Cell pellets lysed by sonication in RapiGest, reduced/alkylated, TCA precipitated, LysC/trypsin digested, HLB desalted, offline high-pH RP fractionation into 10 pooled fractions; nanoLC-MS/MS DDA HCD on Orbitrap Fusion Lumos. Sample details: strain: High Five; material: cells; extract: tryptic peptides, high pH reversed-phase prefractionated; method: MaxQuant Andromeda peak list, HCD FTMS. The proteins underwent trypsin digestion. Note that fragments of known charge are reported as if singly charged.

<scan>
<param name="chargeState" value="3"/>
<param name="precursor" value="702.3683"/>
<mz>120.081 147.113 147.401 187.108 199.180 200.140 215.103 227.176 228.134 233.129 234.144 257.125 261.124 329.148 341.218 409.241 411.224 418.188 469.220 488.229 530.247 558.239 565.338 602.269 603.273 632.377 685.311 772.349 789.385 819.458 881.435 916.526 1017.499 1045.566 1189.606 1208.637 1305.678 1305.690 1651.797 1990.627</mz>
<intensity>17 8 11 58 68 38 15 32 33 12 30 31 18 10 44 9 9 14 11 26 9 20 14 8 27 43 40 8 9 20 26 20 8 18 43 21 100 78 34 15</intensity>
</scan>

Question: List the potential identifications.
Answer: LINLSDGSPYETLHAFISK
Probability correct: 99%
Runners-up: none

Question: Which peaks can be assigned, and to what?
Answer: 147.113 is y1 | 234.144 is y2 | 565.338 is y5 | 916.526 is y8 | 1045.566 is y9 | 1208.637 is y10 | 1305.678 is y11 | 1651.797 is y15 | 227.176 is b2 | 341.218 is b3 | 199.180 is a2 | 120.081 is imm F